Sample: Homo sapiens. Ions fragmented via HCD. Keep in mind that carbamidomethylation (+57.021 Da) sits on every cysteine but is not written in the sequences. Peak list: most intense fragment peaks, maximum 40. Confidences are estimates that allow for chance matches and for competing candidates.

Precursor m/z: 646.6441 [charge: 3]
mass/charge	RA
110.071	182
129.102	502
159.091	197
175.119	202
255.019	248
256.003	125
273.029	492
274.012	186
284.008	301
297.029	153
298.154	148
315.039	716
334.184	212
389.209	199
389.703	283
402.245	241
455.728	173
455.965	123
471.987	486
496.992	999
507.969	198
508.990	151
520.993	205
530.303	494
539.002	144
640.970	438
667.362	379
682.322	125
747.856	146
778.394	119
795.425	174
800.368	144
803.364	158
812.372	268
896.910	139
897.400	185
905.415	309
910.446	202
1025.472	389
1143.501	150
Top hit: KWENQNIDDQHQNLR [99%]
Molecular formula: C81H124N28O28 | Precursor error: -1.8 ppm | Share of listed intensity explained: 48% | Cleavages seen: 11 of 14 | Neutral mass: 1936.910 Da
Fragment matches: 110.071 is Imm-H, 159.091 is Imm-W, 175.119 is y1, 298.154 is b2-NH3, 334.184 is y5^2, 389.703 is y6-NH3^2, 402.245 is y3, 455.728 is y7^2, 530.303 is y4, 640.970 is precursor-NH3^3, 667.362 is y5, 682.322 is y11-NH3^2, 747.856 is y12^2, 778.394 is y6-NH3, 795.425 is y6, 800.368 is b6, 803.364 is y13-H2O^2, 812.372 is y13^2, 905.415 is y14^2, 910.446 is y7, 1025.472 is y8, 1143.501 is b9